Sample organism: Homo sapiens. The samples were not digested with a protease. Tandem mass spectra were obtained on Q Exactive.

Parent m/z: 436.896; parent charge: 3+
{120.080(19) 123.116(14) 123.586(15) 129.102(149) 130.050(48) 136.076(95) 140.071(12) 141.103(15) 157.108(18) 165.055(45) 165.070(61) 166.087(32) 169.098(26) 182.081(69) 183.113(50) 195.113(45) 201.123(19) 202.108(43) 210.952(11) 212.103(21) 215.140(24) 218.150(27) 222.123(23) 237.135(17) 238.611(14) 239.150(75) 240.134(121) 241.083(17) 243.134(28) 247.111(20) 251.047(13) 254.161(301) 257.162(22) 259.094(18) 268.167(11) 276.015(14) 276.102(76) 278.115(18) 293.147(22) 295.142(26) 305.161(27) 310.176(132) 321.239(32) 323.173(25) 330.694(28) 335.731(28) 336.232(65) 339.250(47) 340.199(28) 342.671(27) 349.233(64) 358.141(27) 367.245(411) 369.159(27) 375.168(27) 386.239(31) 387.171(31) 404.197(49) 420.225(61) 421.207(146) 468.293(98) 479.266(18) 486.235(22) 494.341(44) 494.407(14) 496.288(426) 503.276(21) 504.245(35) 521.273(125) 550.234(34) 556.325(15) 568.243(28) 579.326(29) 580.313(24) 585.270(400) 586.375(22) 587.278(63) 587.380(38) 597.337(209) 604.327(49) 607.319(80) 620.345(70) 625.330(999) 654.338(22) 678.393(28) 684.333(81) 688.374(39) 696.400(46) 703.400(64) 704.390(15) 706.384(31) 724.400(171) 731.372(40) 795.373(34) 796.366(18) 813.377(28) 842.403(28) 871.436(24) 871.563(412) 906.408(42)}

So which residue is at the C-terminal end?
Tyrosine, symbol Y.

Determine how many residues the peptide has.
It has 10 residues.

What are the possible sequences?
RPLEEVM(+15.99)QKY
Conf.: 99%
Not ruled out: n/a

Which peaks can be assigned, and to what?
| m/z | ion |
|---|---|
| 136.076 | imm Y |
| 182.081 | y1 |
| 215.140 | int(LE-CO) |
| 237.135 | b2-NH3 |
| 240.134 | b4-NH3++ |
| 241.083 | int(EE-H2O) |
| 243.134 | int(LE) |
| 247.111 | int(VM(+15.99)) |
| 254.161 | b2 |
| 257.162 | int(QK) |
| 259.094 | int(EE) |
| 276.102 | int(M(+15.99)Q) |
| 293.147 | y2-NH3 |
| 310.176 | y2 |
| 339.250 | a3 |
| 342.671 | y5++ |
| 349.233 | b3-H2O |
| 367.245 | b3 |
| 375.168 | int(VM(+15.99)Q) |
| 404.197 | int(M(+15.99)QK) |
| 420.225 | y3-H2O |
| 421.207 | y3-NH3 |
| 468.293 | a4 |
| 479.266 | b4-NH3 |
| 496.288 | b4 |
| 521.273 | y4-CH4SO |
| 568.243 | y4-NH3 |
| 585.270 | y4 |
| 597.337 | a5 |
| 607.319 | b5-H2O |
| 625.330 | b5 |
| 684.333 | y5 |
| 696.400 | a6 |
| 706.384 | b6-H2O |
| 724.400 | b6 |
| 795.373 | y6-H2O |
| 813.377 | y6 |
| 871.436 | b7 |